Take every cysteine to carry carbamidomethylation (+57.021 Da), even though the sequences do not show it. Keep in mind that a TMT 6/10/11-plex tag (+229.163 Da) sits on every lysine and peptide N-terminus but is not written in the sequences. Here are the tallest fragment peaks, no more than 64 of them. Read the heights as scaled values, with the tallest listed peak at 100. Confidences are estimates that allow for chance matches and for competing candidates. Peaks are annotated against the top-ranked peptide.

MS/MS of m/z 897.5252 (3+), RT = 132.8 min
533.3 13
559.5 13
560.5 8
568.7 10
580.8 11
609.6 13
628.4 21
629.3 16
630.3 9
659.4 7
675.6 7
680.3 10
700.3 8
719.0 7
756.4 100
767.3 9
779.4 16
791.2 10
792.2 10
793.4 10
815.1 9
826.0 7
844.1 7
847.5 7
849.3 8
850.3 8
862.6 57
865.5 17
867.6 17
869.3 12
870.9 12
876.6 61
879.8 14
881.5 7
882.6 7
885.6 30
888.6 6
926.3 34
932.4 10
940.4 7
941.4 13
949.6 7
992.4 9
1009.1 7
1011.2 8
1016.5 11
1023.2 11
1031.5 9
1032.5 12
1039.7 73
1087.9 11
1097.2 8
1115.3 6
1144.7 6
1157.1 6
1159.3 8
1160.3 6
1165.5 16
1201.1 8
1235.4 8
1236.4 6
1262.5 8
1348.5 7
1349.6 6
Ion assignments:
992.4 y8
700.3 b10^2
850.3 b13^2 +TQA
885.6 b14^2 +A
949.6 b15^2 +Q
1031.5 b16^2 +Y
1087.9 b17^2 +L
876.6 b14-H2O^2
559.5 a1
First choice: KVTITGTPAATQAAQYLITQR [high]
Modifications: only the fixed ones | Theoretical neutral mass: 2689.5532 Da | Precursor mass error: +0.2 ppm | Matched intensity: 17% | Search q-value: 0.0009

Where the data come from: Biological source: Homo sapiens. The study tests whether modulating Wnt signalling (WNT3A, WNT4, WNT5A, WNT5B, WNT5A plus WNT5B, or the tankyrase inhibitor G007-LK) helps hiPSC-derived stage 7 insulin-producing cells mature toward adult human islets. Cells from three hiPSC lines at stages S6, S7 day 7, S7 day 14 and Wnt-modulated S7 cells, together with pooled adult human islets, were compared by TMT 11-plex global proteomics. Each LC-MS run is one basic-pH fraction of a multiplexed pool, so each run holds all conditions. Conditions of this sample: run type: fraction series; material: hiPSC-derived pancreatic endocrine cells and adult pancreatic islets (mixed in TMT pool); extract: basic pH reversed-phase peptide fraction. Proteins were digested with trypsin. MS2 spectra: CID, acquired on Orbitrap Fusion. MS2 resolution: low (0.5 m/z tolerance).